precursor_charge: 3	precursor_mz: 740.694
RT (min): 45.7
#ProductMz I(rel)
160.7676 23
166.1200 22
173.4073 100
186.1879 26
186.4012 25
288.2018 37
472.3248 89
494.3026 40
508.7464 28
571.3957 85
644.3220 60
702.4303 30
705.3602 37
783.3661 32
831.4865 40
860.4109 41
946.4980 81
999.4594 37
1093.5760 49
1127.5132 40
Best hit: SPPLVC[Carbamidomethyl]ESEQFDEMVAILR (0.99)
Formula: C96H154N24O32S2; Bonds covered: 10 of 18; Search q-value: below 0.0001; Species: Ferrimicrobium acidiphilum; Neutral mass: 2219.060 Da; Termini: one end was not made by the enzyme; Order not shown by the fragments: S1-V5, C6-E7, S8-E9, A16-I17, L18-R19
Interpreted peaks: 288.2018 [y2], 472.3248 [y4], 494.3026 [b5], 571.3957 [y5], 702.4303 [y6], 783.3661 [b7], 831.4865 [y7], 946.4980 [y8], 999.4594 [b9], 1093.5760 [y9], 1127.5132 [b10]

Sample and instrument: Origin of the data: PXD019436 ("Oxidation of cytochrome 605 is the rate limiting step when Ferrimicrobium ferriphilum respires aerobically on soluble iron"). This sample is of Ferrimicrobium acidiphilum DSM 19497 origin. The study asks which respiratory proteins let the acidophilic actinobacterium Ferrimicrobium acidiphilum oxidise extracellular ferrous iron, combining in situ absorbance kinetics on intact cells with genomic and proteomic analysis. For the proteome, a single cell pellet was digested and fractionated offline into 12 fractions, each analysed by LC-MS/MS. Recorded for this sample: strain: DSM 19497; material: cells. The digestion used trypsin. Precursors were fragmented using HCD; instrument: Orbitrap Fusion.